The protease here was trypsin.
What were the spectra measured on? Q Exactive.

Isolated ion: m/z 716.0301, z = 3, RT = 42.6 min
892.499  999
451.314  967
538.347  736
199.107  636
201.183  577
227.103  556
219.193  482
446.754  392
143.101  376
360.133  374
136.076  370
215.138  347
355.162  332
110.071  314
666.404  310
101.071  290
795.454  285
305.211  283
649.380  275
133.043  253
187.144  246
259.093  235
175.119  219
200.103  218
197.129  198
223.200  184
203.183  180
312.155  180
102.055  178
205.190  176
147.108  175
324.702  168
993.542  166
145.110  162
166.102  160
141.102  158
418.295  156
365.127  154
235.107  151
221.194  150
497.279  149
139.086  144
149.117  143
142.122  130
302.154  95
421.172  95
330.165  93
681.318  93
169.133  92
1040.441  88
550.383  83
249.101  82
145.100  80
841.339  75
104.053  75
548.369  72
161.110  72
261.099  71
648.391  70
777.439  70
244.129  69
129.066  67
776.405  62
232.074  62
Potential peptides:
#1 LTDFGFC[+57.0215]AQITPEQSK[+304.2054]: almost certain
PTMs: carbamidomethylation on C7 and an iTRAQ 8-plex tag on K16
Formula: C88[13C]7H148N23[15N]O30S
Monoisotopic mass: 2145.0719 Da
Mass error: -1.6 ppm
Bond coverage: 11 of 15
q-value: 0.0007
Precursor neutral mass: 2145.068 Da
Fragment assignments: 451.31 y1, 538.35 y2, 666.40 y3, 795.45 y4, 892.50 y5, 446.75 y5++, 993.54 y6, 497.28 y6++, 215.14 b2, 330.17 b3, 681.32 b6, 841.34 b7, 1040.44 b9, 648.39 y3-H2O, 649.38 y3-NH3, 324.70 y3-H2O++, 777.44 y4-H2O, 197.13 b2-H2O, 312.16 b3-H2O, 187.14 a2, 355.16 internal PEQ, 360.13 internal C[+57.0215]AQ, 365.13 internal GFC[+57.0215], 421.17 internal TDFG, 101.07 Imm-Q, 102.06 Imm-E, 133.04 Imm-C(cam), 305.21 intact tag